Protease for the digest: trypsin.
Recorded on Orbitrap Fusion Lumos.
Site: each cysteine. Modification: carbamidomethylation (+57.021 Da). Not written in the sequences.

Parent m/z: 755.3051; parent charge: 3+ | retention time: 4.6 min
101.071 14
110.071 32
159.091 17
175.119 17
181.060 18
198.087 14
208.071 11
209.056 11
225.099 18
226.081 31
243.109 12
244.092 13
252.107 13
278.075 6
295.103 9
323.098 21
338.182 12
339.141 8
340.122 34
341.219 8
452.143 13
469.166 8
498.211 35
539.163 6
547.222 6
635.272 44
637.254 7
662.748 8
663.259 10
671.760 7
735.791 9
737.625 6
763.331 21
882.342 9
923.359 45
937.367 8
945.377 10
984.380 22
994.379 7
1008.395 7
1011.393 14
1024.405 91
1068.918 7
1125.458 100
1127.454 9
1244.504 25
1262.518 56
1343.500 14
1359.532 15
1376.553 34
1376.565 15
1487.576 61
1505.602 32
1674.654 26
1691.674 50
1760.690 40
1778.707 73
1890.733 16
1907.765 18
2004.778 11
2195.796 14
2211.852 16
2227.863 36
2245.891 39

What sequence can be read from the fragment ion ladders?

In neutral form, the 3+ precursor at m/z 755.3051 has a mass of 2262.893 Da.

y ladder, read from the C-terminal end, beginning with water plus a proton (19.018):
y1 175.119: +156.101 = R
y2 338.182: +163.063 = Y
y3 498.211: +160.029 = C(+57.02)
y4 635.272: +137.061 = H
y5 763.331: +128.059 = Q
y6 923.359: +160.028 = C(+57.02)
y7 1024.405: +101.046 = T
y8 1125.458: +101.053 = T
y9 1262.518: +137.060 = H
y10 1376.553: +114.035 = N
y11 1505.602: +129.049 = E
y12 1691.674: +186.072 = W
y13 1778.707: +87.033 = S
y14 1907.765: +129.058 = E
What is left from the last y ion to MH+: 356.14 = an open gap

These steps get as far as {356.14}ESWENHTTCQHCYR, leaving the gaps open.

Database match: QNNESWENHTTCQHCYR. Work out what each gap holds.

- QNN: calculated 356.144, observed 356.14
Total: 2262.892 Da calculated, 2262.893 Da from the precursor.

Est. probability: 99%
Identified fragments: [(101.071, "a1"), (110.071, "immonium H"), (159.091, "immonium W"), (175.119, "y1"), (225.099, "b2-H2O"), (226.081, "b2-NH3"), (243.109, "b2"), (244.092, "int. NE"), (252.107, "int. NH"), (338.182, "y2"), (339.141, "b3-H2O"), (340.122, "b3-NH3"), (469.166, "b4-NH3"), (498.211, "y3"), (635.272, "y4"), (763.331, "y5"), (923.359, "y6"), (945.377, "y14-H2O^2"), (984.380, "b8-H2O"), (1011.393, "y15^2"), (1024.405, "y7"), (1125.458, "y8"), (1244.504, "y9-H2O"), (1262.518, "y9"), (1359.532, "y10-NH3"), (1376.553, "y10"), (1487.576, "y11-H2O"), (1505.602, "y11"), (1674.654, "y12-NH3"), (1691.674, "y12"), (1760.690, "y13-H2O"), (1778.707, "y13"), (1890.733, "y14-NH3"), (1907.765, "y14"), (2004.778, "y15-NH3")]